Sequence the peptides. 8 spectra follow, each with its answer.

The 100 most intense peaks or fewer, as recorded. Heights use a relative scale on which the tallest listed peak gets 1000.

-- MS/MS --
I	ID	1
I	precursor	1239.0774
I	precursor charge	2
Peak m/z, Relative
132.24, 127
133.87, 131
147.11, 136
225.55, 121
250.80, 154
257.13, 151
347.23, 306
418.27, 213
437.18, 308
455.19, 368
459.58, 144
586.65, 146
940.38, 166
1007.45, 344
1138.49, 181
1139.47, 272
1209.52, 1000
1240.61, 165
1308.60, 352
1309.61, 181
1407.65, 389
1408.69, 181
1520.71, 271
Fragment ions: y1 +K = 147.11 | y3 +TV = 347.23 | y4 +A = 418.27 | y9 = 1007.45 | y10 +M = 1138.49 | y11 +A = 1209.52 | y12 +V = 1308.60 | y13 +V = 1407.65 | b2 +QQ = 257.13 | b4-NH3 = 455.19 | b9-NH3 = 940.38
First choice: QQNTANNGEIVVAMTEDDEATVK
Confidence in the match: 90%
Elemental formula: C100H165N29O42S | Error: +0.6 ppm | Explained intensity: 62% | Taxon: Bacillus subtilis | Order not fixed by the main ion series: N3-I10, T15-E19, T21-V22

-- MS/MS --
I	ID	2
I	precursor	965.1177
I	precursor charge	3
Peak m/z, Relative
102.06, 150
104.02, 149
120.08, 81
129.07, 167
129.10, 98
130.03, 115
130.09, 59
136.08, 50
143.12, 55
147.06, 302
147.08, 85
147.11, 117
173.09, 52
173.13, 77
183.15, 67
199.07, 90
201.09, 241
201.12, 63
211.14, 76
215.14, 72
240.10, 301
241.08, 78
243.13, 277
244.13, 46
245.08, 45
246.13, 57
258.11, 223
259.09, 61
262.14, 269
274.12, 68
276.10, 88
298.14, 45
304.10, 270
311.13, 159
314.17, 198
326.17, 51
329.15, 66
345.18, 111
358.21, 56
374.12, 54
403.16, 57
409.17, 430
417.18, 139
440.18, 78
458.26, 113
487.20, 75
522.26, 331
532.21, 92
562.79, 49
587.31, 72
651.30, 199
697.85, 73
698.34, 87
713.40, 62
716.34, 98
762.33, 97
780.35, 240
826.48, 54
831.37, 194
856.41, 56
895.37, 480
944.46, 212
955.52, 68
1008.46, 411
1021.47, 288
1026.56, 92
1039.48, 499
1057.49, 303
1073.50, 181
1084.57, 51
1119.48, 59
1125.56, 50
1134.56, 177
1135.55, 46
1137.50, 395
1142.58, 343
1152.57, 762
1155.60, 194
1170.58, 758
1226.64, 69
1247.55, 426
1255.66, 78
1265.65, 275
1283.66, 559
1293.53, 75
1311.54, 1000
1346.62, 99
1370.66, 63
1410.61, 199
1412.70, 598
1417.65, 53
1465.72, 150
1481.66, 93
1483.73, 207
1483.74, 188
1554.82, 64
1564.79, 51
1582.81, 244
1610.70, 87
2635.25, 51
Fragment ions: y1 +K = 147.11 | y2 +D = 262.14 | y3 +M[+15.9949] = 409.17 | y4 +L = 522.26 | y5 +E = 651.30 | y6 +E = 780.35 | y7 +D = 895.37 | y8 +L = 1008.46 | y9 +E = 1137.50 | y10 +C[+71.0371] = 1311.54 | y11 +V = 1410.61 | y12 +A = 1481.66 | y13 +E = 1610.70 | b2 +EQ = 258.11 | b3 +A = 329.15 | b7 = 856.41 | b9 +NS = 1057.49 | b10 +L = 1170.58 | b11 +I = 1283.66 | b12 +E = 1412.70 | b13 +A = 1483.74 | b14 +V = 1582.81 | y1-H2O = 129.10 | y1-NH3 = 130.09 | y2-H2O = 244.13 | y3-CH4SO = 345.18 | y4-CH4SO = 458.26 | y6-CH4SO = 716.34 | y6-H2O = 762.33 | y7-CH4SO = 831.37 | y8-CH4SO = 944.46 | y9-CH4SO = 1073.50 | y9-H2O = 1119.48 | y10-CH4SO = 1247.55 | y10-H2O = 1293.53 | y11-CH4SO = 1346.62 | y12-CH4SO = 1417.65 | b2-H2O = 240.10 | b2-NH3 = 241.08 | b3-H2O = 311.13 | b4-H2O = 440.18 | b9-H2O = 1039.48 | b10-H2O = 1152.57 | b11-H2O = 1265.65 | b12-H2O(2+) = 697.85 | b12-NH3(2+) = 698.34 | b13-H2O = 1465.72 | b14-H2O = 1564.79 | a1 = 102.06 | a10 = 1142.58 | a11 = 1255.66 | a14 = 1554.82 | internal-AE-CO = 173.09 | internal-SL-CO = 173.13 | internal-AE = 201.09 | internal-SL = 201.12 | internal-EL-CO = 215.14 | internal-EL = 243.13 | internal-DE = 245.08 | internal-VC[+71.0371]-CO = 246.13 | internal-EE = 259.09 | internal-VC[+71.0371] = 274.12 | internal-C[+71.0371]E-CO = 276.10 | internal-C[+71.0371]E = 304.10 | internal-IEA = 314.17 | internal-DEE = 374.12 | internal-VC[+71.0371]E = 403.16 | internal-C[+71.0371]EL = 417.18 | internal-ELDE = 487.20 | internal-C[+71.0371]ELD = 532.21
First choice: EQAEELRNSLIEAVC[+71.0371]ELDEELM[+15.9949]DK
Confidence in the match: 90%
Taxon: Bacillus subtilis

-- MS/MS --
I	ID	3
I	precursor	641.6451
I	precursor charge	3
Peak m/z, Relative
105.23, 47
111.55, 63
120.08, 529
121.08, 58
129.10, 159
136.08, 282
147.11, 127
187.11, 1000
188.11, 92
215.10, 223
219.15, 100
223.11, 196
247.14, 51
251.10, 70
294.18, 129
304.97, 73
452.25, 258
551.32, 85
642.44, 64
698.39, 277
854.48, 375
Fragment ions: y1 +K = 147.11 | y2 +F = 294.18 | y4 +GT = 452.25 | y5 +V = 551.32 | y6 +F = 698.39 | y8 +GV = 854.48 | b2 +DV = 215.10 | y1-H2O = 129.10 | a2 = 187.11 | internal-VF-CO = 219.15 | internal-SY-CO = 223.11 | internal-VF = 247.14 | internal-SY = 251.10 | immonium F = 120.08 | immonium Y = 136.08 | immonium F M+1 = 121.08 | a2 M+1 = 188.11
First choice: DVSYMDSTGLGVFVGTFK
Confidence in the match: 90%
Elemental formula: C87H131N19O28S | Error: +0.2 ppm | Explained intensity: 94% | Taxon: Bacillus subtilis | Order not fixed by the main ion series: D1-V2, S3-L10, G11-V12, G15-T16

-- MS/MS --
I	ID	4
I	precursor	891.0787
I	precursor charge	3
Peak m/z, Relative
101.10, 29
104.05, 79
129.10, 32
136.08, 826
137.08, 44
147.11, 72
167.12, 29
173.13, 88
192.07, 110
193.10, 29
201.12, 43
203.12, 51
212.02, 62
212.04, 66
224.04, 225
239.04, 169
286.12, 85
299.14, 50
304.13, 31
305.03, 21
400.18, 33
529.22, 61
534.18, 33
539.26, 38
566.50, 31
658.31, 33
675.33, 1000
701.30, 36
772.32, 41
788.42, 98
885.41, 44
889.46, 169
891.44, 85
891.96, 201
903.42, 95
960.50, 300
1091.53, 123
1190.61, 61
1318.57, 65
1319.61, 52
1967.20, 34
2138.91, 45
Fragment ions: y1 +K = 147.11 | y6 = 675.33 | y7 +L = 788.42 | y8 +T = 889.46 | y9 +A = 960.50 | y10 +M = 1091.53 | y11 +V = 1190.61 | b2 +SI = 201.12 | b9 = 903.42 | b13 = 1318.57 | y1-H2O = 129.10 | y6-NH3 = 658.31 | b7-H2O = 701.30 | b8-H2O = 772.32 | a2 = 173.13 | p-NH3(3+) = 885.41 | internal-MAT-H2O = 286.12 | internal-PSN = 299.14 | internal-MAT = 304.13 | internal-PSNT = 400.18 | internal-PSNTE = 529.22 | immonium M = 104.05 | immonium Y = 136.08 | immonium Y M+1 = 137.08
First choice: SIGM[+15.9949]QDAAIDENGYVMATLPSNTEK
Confidence in the match: 90%
Elemental formula: C111H179N29O43S2 | Error: -0.4 ppm | Explained intensity: 73% | Taxon: Bacillus subtilis | Order not fixed by the main ion series: S1-I2, G3-I9, D10-G13, P20-E24

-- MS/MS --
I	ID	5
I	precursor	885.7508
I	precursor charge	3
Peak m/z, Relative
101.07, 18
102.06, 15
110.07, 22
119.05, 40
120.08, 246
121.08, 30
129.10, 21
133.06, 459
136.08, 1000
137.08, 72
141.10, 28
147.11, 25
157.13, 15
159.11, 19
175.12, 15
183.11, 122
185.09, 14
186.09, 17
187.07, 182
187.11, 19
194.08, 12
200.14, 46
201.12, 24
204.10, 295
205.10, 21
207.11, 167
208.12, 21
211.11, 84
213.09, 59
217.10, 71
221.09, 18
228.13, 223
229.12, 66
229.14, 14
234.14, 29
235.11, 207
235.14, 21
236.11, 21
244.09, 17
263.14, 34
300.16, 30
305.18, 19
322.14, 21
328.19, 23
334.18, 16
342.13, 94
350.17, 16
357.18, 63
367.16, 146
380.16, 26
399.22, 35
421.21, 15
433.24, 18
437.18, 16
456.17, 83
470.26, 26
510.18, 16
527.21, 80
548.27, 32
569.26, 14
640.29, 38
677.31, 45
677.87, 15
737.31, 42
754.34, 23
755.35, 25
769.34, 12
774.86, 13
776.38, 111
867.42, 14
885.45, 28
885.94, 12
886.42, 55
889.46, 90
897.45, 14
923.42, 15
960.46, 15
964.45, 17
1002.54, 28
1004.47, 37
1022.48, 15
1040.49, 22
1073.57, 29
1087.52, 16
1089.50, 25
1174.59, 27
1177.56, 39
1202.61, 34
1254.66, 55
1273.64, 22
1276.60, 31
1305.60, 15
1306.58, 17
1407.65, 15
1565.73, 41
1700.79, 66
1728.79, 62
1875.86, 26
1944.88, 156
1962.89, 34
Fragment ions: y1 +N = 133.06 | y2 +A = 204.10 | y3 +Y = 367.16 | b2 +LN = 228.13 | b5 +PDE = 569.26 | b7 +NA = 754.34 | b8 +I = 867.42 | y2-H2O = 186.09 | y2-NH3 = 187.07 | b2-NH3 = 211.11 | b7-NH3 = 737.31 | a2 = 200.14 | internal-SV-CO = 159.11 | internal-PD-CO = 185.09 | internal-SV = 187.11 | internal-FS-CO = 207.11 | internal-PD = 213.09 | internal-FS-H2O = 217.10 | internal-GY = 221.09 | internal-FS = 235.11 | internal-VY-CO = 235.14 | internal-EN = 244.09 | internal-VY = 263.14 | internal-TGY = 322.14 | internal-FSV = 334.18 | internal-PDE = 342.13 | internal-SVY = 350.17 | internal-SVYA = 421.21 | internal-NPDE = 456.17 | internal-PDENA = 527.21 | internal-PDENAI = 640.29 | immonium E = 102.06 | immonium H = 110.07 | immonium F = 120.08 | immonium Y = 136.08 | immonium F M+1 = 121.08 | immonium Y M+1 = 137.08 | y2 M+1 = 205.10 | internal-FS-CO M+1 = 208.12 | b2 M+1 = 229.14 | internal-FS M+1 = 236.11
First choice: LNPDENAIETAVHVMTGYFSVYAN
Confidence in the match: 90%
Elemental formula: C118H175N29O39S | Error: -0.6 ppm | Explained intensity: 67% | Taxon: Bacillus subtilis | Order not fixed by the main ion series: L1-N2, P3-E5, N6-A7, E9-V21

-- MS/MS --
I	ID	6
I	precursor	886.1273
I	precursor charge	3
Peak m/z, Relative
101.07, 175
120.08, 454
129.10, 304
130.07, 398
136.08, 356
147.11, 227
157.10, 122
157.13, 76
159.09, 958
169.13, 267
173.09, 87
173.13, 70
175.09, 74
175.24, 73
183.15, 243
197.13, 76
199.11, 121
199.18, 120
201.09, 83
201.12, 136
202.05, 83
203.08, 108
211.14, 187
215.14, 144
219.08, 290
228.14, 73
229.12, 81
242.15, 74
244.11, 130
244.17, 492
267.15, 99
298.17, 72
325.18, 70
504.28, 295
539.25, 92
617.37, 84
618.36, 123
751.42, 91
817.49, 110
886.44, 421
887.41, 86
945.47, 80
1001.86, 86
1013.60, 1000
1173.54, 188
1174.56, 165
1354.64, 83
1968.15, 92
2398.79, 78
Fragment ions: y1 +K = 147.11 | y2 +P = 244.17 | y4 +PY = 504.28 | y5 +L = 617.37 | y7 +TV = 817.49 | y9 +PV = 1013.60 | b2 +TP = 199.11 | b5 +PDQ = 539.25 | b11 = 1173.54 | y1-H2O = 129.10 | internal-GV = 157.10 | internal-PV-CO = 169.13 | internal-AE-CO = 173.09 | internal-VT-CO = 173.13 | internal-LP-CO = 183.15 | internal-PV = 197.13 | internal-AE = 201.09 | internal-VT = 201.12 | internal-LP = 211.14 | internal-VQ = 228.14 | internal-WG = 244.11 | internal-VQP = 325.18 | immonium Q = 101.07 | immonium F = 120.08 | immonium Y = 136.08 | immonium W = 159.09
First choice: TPPDQTFVSAEWGVQPVTVLPYPK
Confidence in the match: 90%
Elemental formula: C125H186N28O36 | Error: +0.6 ppm | Explained intensity: 68% | Taxon: Bacillus subtilis | Order not fixed by the main ion series: T1-P2, P3-Q5, T6-E11, W12-Q15, P16-V17, T18-V19, P21-Y22

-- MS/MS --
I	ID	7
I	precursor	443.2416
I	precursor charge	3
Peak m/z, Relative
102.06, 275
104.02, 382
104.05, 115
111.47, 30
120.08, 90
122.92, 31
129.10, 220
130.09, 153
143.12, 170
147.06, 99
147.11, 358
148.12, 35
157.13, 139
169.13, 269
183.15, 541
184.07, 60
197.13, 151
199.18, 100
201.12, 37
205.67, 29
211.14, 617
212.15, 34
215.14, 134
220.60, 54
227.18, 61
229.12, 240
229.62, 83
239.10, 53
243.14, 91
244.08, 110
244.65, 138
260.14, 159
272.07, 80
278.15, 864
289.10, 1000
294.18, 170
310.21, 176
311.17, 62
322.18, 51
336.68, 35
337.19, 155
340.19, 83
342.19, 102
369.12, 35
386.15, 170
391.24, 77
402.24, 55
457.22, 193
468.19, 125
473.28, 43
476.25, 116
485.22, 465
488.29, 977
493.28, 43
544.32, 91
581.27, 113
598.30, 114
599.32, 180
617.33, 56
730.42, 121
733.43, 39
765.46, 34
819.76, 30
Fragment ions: y1 +K = 147.11 | y2 +M = 278.15 | y3 +I = 391.24 | y4 +P = 488.29 | y4(2+) = 244.65 | y5 +E = 617.33 | y6 +L = 730.42 | b2 +C[+71.0371]N = 289.10 | b3 +P = 386.15 | b4 +V = 485.22 | b5 +L = 598.30 | y1-H2O = 129.10 | y1-NH3 = 130.09 | y2-H2O = 260.14 | y5-H2O = 599.32 | b2-NH3 = 272.07 | b3-NH3 = 369.12 | b4-NH3 = 468.19 | b5-NH3 = 581.27 | a1 = 147.06 | a4 = 457.22 | internal-PV-CO = 169.13 | internal-PI-CO = 183.15 | internal-PV = 197.13 | internal-LL-CO = 199.18 | internal-PI = 211.14 | internal-LE-CO = 215.14 | internal-LL = 227.18 | internal-LE = 243.14 | internal-PVL = 310.21 | internal-NPV = 311.17 | internal-LEP-H2O = 322.18 | internal-LEP = 340.19 | internal-PIM = 342.19 | immonium E = 102.06 | immonium M = 104.05 | y1 M+1 = 148.12 | internal-PI M+1 = 212.15
First choice: C[+71.0371]NPVLLEPIMK
Confidence in the match: 90%
Taxon: Bacillus subtilis

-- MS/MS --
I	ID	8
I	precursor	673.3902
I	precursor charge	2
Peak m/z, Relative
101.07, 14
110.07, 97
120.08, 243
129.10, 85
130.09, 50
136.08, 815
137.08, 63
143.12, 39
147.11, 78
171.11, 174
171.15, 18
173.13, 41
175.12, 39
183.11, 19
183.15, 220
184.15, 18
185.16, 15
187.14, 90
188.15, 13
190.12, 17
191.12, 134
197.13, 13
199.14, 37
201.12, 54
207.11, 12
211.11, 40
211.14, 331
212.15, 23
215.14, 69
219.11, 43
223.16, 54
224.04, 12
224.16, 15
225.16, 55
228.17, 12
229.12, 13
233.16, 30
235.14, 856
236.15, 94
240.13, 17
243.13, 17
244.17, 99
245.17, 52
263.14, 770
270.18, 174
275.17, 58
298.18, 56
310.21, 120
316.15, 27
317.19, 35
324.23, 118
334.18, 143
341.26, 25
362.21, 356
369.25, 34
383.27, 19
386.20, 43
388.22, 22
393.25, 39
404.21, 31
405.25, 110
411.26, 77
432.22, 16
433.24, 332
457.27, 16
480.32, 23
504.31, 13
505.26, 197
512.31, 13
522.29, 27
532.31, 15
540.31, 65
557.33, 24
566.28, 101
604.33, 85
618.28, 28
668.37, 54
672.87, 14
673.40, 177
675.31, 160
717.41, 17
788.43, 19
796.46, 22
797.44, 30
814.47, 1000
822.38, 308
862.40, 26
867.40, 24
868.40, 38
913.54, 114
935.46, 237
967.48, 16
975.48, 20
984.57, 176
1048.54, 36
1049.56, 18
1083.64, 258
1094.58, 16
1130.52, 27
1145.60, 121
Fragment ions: y1 +K = 147.11 | y2 +Q = 275.17 | y3 +E = 404.21 | y4 +T = 505.26 | y5 +V = 604.33 | y6 +L = 717.41 | y7 +P = 814.47 | y8 +V = 913.54 | y8(2+) = 457.27 | y9 +A = 984.57 | y10 +V = 1083.64 | b2 +YV = 263.14 | b3 +V = 362.21 | b4 +A = 433.24 | b5 +V = 532.31 | y1-H2O = 129.10 | y1-NH3 = 130.09 | y3-H2O = 386.20 | y7-H2O = 796.46 | y7-NH3 = 797.44 | a2 = 235.14 | a4 = 405.25 | internal-VA-CO = 143.12 | internal-VA = 171.11 | internal-VV-CO = 171.15 | internal-VT-CO = 173.13 | internal-VT-H2O = 183.11 | internal-PL-CO = 183.15 | internal-VP = 197.13 | internal-VV = 199.14 | internal-VT = 201.12 | internal-PL = 211.14 | internal-VVA = 270.18 | internal-VPL = 310.21 | internal-VVAV = 369.25 | internal-PLVT = 411.26 | internal-PLVTE = 540.31 | immonium Q = 101.07 | immonium Y = 136.08 | immonium Y M+1 = 137.08 | internal-PL-CO M+1 = 184.15 | internal-PL M+1 = 212.15 | a2 M+1 = 236.15
First choice: YVVAVPLVTEQK
Confidence in the match: 99%
Elemental formula: C63H104N14O18 | Error: +0.4 ppm | Explained intensity: 69% | Taxon: Bacillus subtilis | Order not fixed by the main ion series: Y1-V2

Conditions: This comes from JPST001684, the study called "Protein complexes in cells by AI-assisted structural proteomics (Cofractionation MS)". Taxon: Bacillus subtilis subsp. subtilis str. 168. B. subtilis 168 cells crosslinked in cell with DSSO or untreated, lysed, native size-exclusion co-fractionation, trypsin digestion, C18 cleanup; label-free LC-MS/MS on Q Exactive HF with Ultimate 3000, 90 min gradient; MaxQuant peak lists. Digestion: trypsin.